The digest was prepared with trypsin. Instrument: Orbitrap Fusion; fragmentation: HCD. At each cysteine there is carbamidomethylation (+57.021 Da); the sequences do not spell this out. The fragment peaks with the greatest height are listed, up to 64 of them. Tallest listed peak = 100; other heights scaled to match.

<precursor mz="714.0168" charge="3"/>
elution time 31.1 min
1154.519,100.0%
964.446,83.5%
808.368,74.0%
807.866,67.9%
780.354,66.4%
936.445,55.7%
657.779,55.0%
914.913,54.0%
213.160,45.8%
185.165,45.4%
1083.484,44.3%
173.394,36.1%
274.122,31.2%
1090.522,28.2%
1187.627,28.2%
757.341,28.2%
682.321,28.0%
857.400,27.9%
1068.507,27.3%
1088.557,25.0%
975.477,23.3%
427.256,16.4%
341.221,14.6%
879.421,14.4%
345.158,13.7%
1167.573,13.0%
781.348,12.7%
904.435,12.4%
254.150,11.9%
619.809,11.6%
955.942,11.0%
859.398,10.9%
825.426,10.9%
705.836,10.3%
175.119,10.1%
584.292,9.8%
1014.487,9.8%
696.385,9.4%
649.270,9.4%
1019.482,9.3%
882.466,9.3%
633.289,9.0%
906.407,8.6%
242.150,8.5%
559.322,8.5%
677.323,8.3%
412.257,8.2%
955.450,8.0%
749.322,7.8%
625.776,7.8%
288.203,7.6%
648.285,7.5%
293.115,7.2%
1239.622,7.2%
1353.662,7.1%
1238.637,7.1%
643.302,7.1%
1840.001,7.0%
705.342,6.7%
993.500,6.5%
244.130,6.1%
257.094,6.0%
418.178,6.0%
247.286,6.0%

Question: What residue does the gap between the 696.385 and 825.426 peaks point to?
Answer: With a residue mass of 129.043, glutamate (E) matches the gap of 129.041.

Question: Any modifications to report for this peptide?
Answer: Yes, specifically deamidation on N8.

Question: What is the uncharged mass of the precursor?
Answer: Result 2139.029 Da; calc: (m/z − 1.00728) × 3.

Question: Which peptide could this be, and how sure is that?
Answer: LVVDVTCN(deam)AVNEEHAAELR
Confidence: high, 99%

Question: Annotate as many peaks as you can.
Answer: 175.119: y1+ | 185.165: a2+ | 213.160: b2+ | 288.203: y2+ | 427.256: b4+ | 559.322: y5+ | 584.292: y10++ | 619.809: y11++ | 643.302: y17+++ | 677.323: y12++ | 696.385: y6+ | 757.341: y13++ | 807.866: y14++ | 808.368: y14++ M+1 | 825.426: y7+ | 857.400: y15++ | 906.407: y16-NH3++ | 914.913: y16++ | 936.445: y8-H2O+ | 955.450: b9-H2O+ | 955.942: y17-NH3++ | 964.446: y17++ | 1068.507: y9+ | 1167.573: y10+